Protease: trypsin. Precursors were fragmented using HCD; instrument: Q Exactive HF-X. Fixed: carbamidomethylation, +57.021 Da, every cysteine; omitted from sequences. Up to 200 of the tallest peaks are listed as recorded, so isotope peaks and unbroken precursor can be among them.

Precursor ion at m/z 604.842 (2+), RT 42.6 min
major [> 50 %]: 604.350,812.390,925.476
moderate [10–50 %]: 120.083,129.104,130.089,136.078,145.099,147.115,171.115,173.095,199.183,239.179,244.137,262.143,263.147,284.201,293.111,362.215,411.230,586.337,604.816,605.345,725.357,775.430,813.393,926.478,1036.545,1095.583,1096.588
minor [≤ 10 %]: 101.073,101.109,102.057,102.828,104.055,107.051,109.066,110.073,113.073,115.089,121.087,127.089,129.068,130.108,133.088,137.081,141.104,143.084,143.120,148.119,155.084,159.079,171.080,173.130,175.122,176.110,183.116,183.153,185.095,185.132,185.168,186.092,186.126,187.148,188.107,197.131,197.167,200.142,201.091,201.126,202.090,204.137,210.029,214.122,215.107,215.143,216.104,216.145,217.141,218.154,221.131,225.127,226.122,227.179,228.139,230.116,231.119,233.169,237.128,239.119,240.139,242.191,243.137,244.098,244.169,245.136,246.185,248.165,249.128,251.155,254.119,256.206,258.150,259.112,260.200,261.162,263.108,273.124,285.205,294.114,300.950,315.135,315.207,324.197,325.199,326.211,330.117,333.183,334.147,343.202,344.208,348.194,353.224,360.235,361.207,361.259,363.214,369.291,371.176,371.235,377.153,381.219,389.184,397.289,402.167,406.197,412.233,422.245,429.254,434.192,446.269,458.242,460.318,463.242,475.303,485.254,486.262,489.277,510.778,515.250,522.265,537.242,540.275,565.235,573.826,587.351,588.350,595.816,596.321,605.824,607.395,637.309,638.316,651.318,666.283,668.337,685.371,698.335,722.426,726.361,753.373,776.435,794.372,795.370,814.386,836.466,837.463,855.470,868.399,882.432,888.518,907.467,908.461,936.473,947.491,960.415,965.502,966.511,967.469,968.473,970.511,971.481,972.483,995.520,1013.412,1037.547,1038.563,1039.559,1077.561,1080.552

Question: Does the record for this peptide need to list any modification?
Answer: The answer is no.

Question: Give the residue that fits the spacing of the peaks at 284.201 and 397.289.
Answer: Subtraction gives 113.088, which matches the residue mass of leucine or isoleucine (L/I) (113.084).

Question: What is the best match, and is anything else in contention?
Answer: IGILSGQEYTK
Probability: 0.99
Close rivals: none close

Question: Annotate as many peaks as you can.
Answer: 147.115: y1, 248.165: y2, 411.230: y3, 540.275: y4, 668.337: y5, 725.357: y6, 812.390: y7, 925.476: y8, 463.242: y8 2+, 1038.563: y9, 1095.583: y10, 171.115: b2, 284.201: b3, 397.289: b4, 129.104: y1-H2O, 130.089: y1-NH3, 522.265: y4-H2O, 794.372: y7-H2O, 907.467: y8-H2O, 510.778: y9-H2O 2+, 143.120: a2, 256.206: a3, 369.291: a4, 173.130: int LS-CO, 183.116: int LS-H2O, 186.092: int GQ, 199.183: int IL-CO, 201.126: int LS, 227.179: int IL, 240.139: int LSG-H2O, 258.150: int LSG, 273.124: int SGQ, 315.135: int GQE, 371.235: int GILS, 402.167: int SGQE, 101.073: imm(Q), 101.109: imm(K), 102.057: imm(E), 136.078: imm(Y), 130.108: y1-H2O iso1, 137.081: imm(Y) iso1, 148.119: y1 iso1, 285.205: b3 iso1, 412.233: y3 iso1, 726.361: y6 iso1, 795.370: y7-H2O iso1, 813.393: y7 iso1, 926.478: y8 iso1, 1039.559: y9 iso1, 1096.588: y10 iso1

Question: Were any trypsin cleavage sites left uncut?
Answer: Zero.

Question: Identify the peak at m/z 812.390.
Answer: m/z 812.390 represents y7, namely the last 7 residues (SGQEYTK), charge 1+.